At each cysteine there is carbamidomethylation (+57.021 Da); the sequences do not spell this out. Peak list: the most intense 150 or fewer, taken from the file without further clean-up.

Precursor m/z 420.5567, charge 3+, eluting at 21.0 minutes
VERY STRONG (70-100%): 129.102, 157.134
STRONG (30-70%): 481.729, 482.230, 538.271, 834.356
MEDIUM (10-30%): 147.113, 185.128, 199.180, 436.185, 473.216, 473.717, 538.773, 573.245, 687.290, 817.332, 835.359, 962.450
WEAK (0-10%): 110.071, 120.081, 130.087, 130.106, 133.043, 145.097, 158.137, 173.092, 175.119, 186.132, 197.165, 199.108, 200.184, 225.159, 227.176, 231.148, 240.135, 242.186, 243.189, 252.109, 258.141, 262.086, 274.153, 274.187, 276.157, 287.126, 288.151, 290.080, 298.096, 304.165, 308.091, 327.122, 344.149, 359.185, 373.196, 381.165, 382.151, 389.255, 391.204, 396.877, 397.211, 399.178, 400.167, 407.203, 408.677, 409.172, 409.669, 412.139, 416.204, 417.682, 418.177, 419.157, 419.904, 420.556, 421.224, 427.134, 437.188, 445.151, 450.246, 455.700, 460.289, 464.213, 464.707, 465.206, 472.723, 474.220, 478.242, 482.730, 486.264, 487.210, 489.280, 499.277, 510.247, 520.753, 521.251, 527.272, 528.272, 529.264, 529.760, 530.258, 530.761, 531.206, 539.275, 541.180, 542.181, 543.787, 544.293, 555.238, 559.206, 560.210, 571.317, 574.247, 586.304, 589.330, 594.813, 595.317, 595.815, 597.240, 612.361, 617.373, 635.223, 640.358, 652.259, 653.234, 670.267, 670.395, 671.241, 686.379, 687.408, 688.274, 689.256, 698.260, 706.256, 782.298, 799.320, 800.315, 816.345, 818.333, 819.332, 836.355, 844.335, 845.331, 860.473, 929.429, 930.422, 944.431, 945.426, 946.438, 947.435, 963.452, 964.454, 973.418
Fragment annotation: H immonium at 110.071, F immonium at 120.081, y1-H2O at 129.102, y1-NH3 at 130.087, y1-H2O iso1 at 130.106, C(cam) immonium at 133.043, y1 at 147.113, a2 at 157.134, a2 iso1 at 158.137, b2 at 185.128, b2 iso1 at 186.132, int LI-CO at 199.180, int LI-CO iso1 at 200.184, int LI at 227.176, int IK at 242.186, int IK iso1 at 243.189, int NH at 252.109, y2-H2O at 258.141, int CE-CO at 262.086, y2 at 276.157, y4^2+ at 287.126, int CE at 290.080, int HC at 298.096, y5^2+ at 344.149, y8^3+ at 359.185, int IKF at 389.255, y9^3+ at 396.877, y9^3+ iso1 at 397.211, int FNH at 399.178, y6-H2O^2+ at 408.677, y6-NH3^2+ at 409.172, y6-NH3^2+ iso1 at 409.669, int NHC at 412.139, y6^2+ at 417.682, y3-H2O at 418.177, precursor^3+ at 420.556, y3 at 436.185, y3 iso1 at 437.188, y7-H2O^2+ at 472.723, y7-NH3^2+ at 473.216, y7-NH3^2+ iso1 at 473.717, y7-NH3^2+ iso2 at 474.220, y7^2+ at 481.729, y7^2+ iso1 at 482.230, y7^2+ iso2 at 482.730, int KFNH at 527.272, int KFNH iso1 at 528.272, y8-H2O^2+ at 529.264, y8-NH3^2+ at 529.760, y8-NH3^2+ iso1 at 530.258, y8-NH3^2+ iso2 at 530.761, y8^2+ at 538.271, y8^2+ iso1 at 538.773, y8^2+ iso2 at 539.275, int NHCE at 541.180, y4-H2O at 555.238, int FNHC at 559.206, int FNHC iso1 at 560.210, y4 at 573.245, y4 iso1 at 574.247, y9-NH3^2+ at 586.304, y9^2+ at 594.813, y9^2+ iso1 at 595.317, y9^2+ iso2 at 595.815, y5-NH3 at 670.267, b6-NH3 at 670.395, y5 at 687.290, y6-H2O at 816.345, y6-NH3 at 817.332, y6-NH3 iso1 at 818.333, y6-NH3 iso2 at 819.332, y6 at 834.356, y6 iso1 at 835.359, y6 iso2 at 836.355, y7-NH3 at 945.426, y7-NH3 iso1 at 946.438, y7-NH3 iso2 at 947.435, y7 at 962.450, y7 iso1 at 963.452, y7 iso2 at 964.454
Sequence: ALIKFNHCEK
How sure: secure
Monoisotopic mass: 1258.6492 Da | Precursor mass error: -0.8 ppm | Matched intensity: 84% | Bonds covered: 9 of 9 | Precursor neutral mass: 1258.648 Da | Residues the ladder does not order: none
Further peaks fit a co-eluting peptide: SYRAPPESVVR (3+, m/z 420.89): y1 at 175.119, y2 at 274.187, b3 at 407.203, y4 at 460.289, b4 at 478.242, y5 at 589.330, y6 at 686.379

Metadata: Sample conditions: run type: standard. MS2 fragmentation method: HCD. Material: synthetic peptides.